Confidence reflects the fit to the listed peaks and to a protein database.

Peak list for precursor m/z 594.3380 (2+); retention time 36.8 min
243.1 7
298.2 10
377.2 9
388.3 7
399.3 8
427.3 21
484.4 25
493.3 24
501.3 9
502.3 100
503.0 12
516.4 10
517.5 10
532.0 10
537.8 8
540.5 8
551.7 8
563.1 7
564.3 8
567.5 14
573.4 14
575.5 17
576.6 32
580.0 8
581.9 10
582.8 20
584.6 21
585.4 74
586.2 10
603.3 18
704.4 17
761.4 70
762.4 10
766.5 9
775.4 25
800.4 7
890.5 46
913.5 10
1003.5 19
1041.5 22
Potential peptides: {"LAIEGTSQIQK": "high"}
Modified residues: none
Formula: C51H90N14O18
Explained intensity: 56%
Backbone bonds with an ion: 10 of 10
Protein match: Chaperone protein ClpB (clpB, A0A1E7YLA4)
Protein's organism: Acidithiobacillus caldus
Observed mass: 1186.661 Da
Stretches of unproven order: none
Fragment annotation:
298.2 b3
388.3 y3
399.3 a4
427.3 b4
484.4 b5
493.3 y9-H2O^2
502.3 y9^2
516.4 y4
537.8 y10^2
603.3 y5
704.4 y6
761.4 y7
762.4 y7 iso1
800.4 b8
890.5 y8
913.5 b9
1003.5 y9
1041.5 b10

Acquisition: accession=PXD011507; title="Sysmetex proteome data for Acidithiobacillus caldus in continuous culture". Derived from Acidithiobacillus caldus. The sample: strain: DSM 8584; genome: GCF_000175575.2; setting: axenic continuous culture, 38 °C; medium: Mackintosh basal salt medium with 5 mM potassium tetrathionate, pH 2.0. For digestion, trypsin was used. These are CID spectra acquired on LTQ Orbitrap Elite. Fragment m/z values are accurate only to about 0.5.